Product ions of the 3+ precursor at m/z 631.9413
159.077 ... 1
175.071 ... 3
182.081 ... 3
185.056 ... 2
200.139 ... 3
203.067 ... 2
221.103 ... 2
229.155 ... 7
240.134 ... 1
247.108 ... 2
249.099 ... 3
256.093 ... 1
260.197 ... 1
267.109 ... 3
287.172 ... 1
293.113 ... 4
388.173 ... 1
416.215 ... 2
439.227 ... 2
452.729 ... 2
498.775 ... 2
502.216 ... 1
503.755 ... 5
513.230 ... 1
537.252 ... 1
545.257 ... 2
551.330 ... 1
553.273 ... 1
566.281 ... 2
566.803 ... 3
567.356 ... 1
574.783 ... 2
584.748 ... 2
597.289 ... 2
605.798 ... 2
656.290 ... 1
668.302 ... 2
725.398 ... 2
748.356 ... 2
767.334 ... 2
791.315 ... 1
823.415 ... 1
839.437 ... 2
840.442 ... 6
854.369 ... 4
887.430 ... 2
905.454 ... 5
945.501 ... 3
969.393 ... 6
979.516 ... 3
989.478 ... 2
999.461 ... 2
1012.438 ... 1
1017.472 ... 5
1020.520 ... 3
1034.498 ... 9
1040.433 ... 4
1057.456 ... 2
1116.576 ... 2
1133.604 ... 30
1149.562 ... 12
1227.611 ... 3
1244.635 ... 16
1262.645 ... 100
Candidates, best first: {"DSAKEHGEDAQESAKEY": "90%"}
Explained intensity: 12%; Bonds covered: 8 of 16; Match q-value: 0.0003; Organism: Caenorhabditis elegans; Neutral mass: 1892.802 Da; Stretches of unproven order: D1-S2, A3-H6, G7-E8, S13-E16
Fragment assignments: 969.393 -> b9 | 1040.433 -> b10 | 293.113 -> y2-H2O | 854.369 -> b8 | 175.071 -> a2 | 182.081 -> y1 | 203.067 -> b2 | 597.289 -> y5 | 584.748 -> b11^2 | 668.302 -> b6 | 185.056 -> b2-H2O | 1012.438 -> a10 | 256.093 -> b3-H2O | 513.230 -> b5-H2O

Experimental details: Organism(s): Caenorhabditis elegans. The proteins underwent chymotrypsin digestion.